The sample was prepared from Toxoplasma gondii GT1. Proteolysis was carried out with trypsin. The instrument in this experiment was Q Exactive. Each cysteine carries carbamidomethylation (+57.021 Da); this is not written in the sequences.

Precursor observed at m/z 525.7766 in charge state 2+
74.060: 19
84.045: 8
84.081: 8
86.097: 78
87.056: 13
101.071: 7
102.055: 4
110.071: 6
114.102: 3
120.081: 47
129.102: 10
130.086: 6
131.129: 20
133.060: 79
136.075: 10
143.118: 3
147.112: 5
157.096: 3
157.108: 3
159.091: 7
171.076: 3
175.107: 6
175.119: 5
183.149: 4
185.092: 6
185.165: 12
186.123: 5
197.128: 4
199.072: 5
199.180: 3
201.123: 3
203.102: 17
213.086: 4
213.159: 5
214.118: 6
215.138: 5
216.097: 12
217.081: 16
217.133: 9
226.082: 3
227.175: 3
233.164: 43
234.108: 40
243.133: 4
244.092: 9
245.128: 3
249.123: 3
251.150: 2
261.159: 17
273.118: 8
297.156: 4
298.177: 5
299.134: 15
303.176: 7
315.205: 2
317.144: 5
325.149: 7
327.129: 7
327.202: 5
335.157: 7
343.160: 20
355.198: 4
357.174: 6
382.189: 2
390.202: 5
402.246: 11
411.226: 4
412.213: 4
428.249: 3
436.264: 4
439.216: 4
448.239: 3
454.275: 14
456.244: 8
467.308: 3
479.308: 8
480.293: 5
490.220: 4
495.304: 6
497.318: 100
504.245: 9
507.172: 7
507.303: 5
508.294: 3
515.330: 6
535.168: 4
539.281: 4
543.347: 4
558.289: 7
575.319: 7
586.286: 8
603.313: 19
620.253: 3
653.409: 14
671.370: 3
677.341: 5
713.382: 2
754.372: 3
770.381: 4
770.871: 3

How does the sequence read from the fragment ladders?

Neutral mass 1049.539 Da (precursor m/z 525.7766, 2+).

Here is the y series, read from the C-terminus and starting from water plus a proton (19.018):
y1 133.060: +114.042 = N
y2 234.108: +101.048 = T
y3 335.157: +101.049 = T
y4 448.239: +113.082 = L/I
From the last y ion to the whole peptide (MH+): 602.31 = a stretch of undetermined residues

The b series is read from the N-terminus and starts from a proton (1.007):
b2 261.159: +260.152 = possibly F + L/I
b3 390.202: +129.043 = E
b4 504.245: +114.043 = N
b5 603.313: +99.068 = V

These steps get as far as (260.152 Da)ENVLTTN, leaving the gaps open. Any L could be I.

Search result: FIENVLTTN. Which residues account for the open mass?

Gap 260.152 -> FI (260.152)
The peptide's calculated mass is 1049.539 Da.

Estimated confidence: almost certain, 99%
What each peak is: immonium T = 74.060 | immonium E-H2O = 84.045 | immonium L/I = 86.097 | immonium N = 87.056 | immonium E = 102.055 | immonium F = 120.081 | y1 = 133.060 | y2-H2O = 216.097 | y2-NH3 = 217.081 | a2 = 233.164 | y2 = 234.108 | b2 = 261.159 | y3-H2O = 317.144 | internal-ENV-H2O = 325.149 | internal-NVL = 327.202 | y3 = 335.157 | internal-ENV = 343.160 | internal-IEN = 357.174 | b3 = 390.202 | internal-NVLT = 428.249 | y4 = 448.239 | internal-IENV = 456.244 | b4 = 504.245 | a5 = 575.319 | b5-NH3 = 586.286 | b5 = 603.313